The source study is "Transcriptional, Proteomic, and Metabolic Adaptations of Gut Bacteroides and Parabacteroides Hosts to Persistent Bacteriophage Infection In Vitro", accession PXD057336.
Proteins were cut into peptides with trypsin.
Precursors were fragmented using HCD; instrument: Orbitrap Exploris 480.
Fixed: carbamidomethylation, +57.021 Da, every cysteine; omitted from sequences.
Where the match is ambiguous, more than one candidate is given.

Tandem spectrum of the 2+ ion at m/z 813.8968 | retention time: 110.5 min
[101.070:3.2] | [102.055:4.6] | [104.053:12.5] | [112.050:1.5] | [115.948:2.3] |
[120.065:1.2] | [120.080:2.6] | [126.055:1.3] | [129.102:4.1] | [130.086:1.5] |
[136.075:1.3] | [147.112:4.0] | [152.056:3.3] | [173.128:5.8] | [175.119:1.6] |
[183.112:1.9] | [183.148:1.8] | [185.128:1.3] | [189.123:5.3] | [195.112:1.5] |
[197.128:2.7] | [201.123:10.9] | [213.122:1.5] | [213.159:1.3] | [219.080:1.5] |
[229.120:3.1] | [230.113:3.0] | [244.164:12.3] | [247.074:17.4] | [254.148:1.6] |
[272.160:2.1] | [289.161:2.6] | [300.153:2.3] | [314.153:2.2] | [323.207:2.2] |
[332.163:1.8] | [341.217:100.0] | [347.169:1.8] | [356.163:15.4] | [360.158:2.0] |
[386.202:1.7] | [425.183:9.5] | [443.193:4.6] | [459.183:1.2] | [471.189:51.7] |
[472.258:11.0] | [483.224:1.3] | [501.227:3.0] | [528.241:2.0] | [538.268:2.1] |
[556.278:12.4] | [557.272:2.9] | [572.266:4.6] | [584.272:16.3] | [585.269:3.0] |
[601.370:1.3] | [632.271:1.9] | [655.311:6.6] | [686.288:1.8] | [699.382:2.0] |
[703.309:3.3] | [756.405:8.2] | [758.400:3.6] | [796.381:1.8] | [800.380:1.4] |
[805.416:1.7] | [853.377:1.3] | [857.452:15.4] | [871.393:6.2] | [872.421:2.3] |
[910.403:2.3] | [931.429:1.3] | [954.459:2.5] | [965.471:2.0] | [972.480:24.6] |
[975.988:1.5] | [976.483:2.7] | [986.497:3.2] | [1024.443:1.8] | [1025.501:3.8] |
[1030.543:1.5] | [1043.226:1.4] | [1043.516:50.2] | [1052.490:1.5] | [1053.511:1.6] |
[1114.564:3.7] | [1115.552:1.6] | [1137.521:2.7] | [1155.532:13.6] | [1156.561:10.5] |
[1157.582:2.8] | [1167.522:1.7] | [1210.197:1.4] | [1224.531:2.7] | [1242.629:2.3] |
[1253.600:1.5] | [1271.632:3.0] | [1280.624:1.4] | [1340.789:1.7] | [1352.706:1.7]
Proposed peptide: [-17.0265]-QLMDIADTGNIMPPK - high, 99%
Modifications: cyclisation to pyroglutamate on the N-terminus
Precursor error: -0.2 ppm
Bonds covered: 11 of 14
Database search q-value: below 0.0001
Neutral mass: 1625.779 Da
Interpreted peaks:
| m/z | ion |
|---|---|
| 101.070 | imm. Q |
| 104.053 | imm. M |
| 129.102 | y1-H2O |
| 130.086 | y1-NH3 |
| 147.112 | y1 |
| 185.128 | int IA |
| 195.112 | int PP |
| 197.128 | a2 |
| 219.080 | int MD-CO |
| 244.164 | y2 |
| 247.074 | int MD |
| 300.153 | int DIA |
| 323.207 | y3-H2O |
| 341.217 | y3 |
| 356.163 | b3 |
| 360.158 | int LMD |
| 386.202 | int TGNI |
| 443.193 | a4 |
| 471.189 | b4 |
| 472.258 | y4 |
| 556.278 | a5 |
| 584.272 | b5 |
| 655.311 | b6 |
| 699.382 | y6 |
| 756.405 | y7 |
| 853.377 | b8-H2O |
| 857.452 | y8 |
| 910.403 | b9-H2O |
| 954.459 | y9-H2O |
| 972.480 | y9 |
| 1024.443 | b10-H2O |
| 1025.501 | y10-H2O |
| 1043.516 | y10 |
| 1137.521 | b11-H2O |
| 1155.532 | b11 |
| 1271.632 | y12 |